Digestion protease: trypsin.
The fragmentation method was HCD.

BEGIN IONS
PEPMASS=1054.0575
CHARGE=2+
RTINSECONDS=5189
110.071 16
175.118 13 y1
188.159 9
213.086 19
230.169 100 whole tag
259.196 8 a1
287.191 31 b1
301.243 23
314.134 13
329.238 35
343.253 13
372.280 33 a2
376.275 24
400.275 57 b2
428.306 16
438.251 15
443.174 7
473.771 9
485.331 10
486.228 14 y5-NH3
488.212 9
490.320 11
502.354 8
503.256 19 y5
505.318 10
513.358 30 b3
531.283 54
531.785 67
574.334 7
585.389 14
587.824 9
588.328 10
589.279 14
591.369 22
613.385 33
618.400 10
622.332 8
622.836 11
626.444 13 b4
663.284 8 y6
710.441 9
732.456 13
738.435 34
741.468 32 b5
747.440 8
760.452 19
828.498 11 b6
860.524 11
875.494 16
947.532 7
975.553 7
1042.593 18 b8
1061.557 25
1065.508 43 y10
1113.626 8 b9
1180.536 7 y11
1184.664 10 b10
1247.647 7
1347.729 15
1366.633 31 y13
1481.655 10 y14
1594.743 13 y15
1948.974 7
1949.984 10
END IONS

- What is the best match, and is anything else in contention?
  [TMT6plex]-GIILDSVDAAFIC[Carbamidomethyl]PGSSR (prob. 99%)